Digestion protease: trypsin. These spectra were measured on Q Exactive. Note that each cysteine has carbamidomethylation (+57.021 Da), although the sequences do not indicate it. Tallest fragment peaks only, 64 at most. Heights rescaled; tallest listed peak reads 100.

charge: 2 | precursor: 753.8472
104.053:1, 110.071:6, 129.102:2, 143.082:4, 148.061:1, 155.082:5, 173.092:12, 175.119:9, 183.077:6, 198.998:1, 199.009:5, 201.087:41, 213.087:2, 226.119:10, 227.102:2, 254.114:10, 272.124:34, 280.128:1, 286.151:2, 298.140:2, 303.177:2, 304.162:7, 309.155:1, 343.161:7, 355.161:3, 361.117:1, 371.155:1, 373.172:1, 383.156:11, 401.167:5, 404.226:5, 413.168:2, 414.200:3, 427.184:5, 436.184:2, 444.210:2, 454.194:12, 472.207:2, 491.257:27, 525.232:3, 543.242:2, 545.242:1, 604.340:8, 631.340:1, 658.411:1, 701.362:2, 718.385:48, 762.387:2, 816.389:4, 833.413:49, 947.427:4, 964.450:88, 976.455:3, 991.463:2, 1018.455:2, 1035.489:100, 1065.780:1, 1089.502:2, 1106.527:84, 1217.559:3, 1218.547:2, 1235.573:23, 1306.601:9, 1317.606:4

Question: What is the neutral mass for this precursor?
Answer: Take the m/z, subtract 1.00728, multiply what remains by 2, and you get 1505.680 Da.

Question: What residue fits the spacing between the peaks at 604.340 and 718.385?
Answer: The separation is 114.045, consistent with asparagine (N) at residue mass 114.043.

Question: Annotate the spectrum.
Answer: Imm-M 104.05; int AA 143.08; a2 173.09; y1 175.12; b2-H2O 183.08; b2 201.09; b3-H2O 254.11; b3 272.12; y2-NH3 286.15; y2 303.18; int DNI 343.16; int MDN 361.12; a4 373.17; b4-H2O 383.16; b4 401.17; y3 404.23; a5 444.21; b5-H2O 454.19; b5 472.21; y4 491.26; b6-H2O 525.23; b6 543.24; y5 604.34; y6-NH3 701.36; y6 718.39; y7-NH3 816.39; y7 833.41; y8-NH3 947.43; y8 964.45; y9-NH3 1018.46; y9 1035.49; y10-NH3 1089.50; y10 1106.53; y11-H2O 1217.56; y11-NH3 1218.55; y11 1235.57; y12 1306.60

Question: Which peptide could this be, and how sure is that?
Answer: EAAEAAMDNISTQR (0.99)

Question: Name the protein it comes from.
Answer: Nucleic acid-binding protein (FUT82_13300, A0A0B7GRU6, Treponema phagedenis), residues 77 to 90.

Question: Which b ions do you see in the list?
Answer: b2, b3, b4, b5 and b6.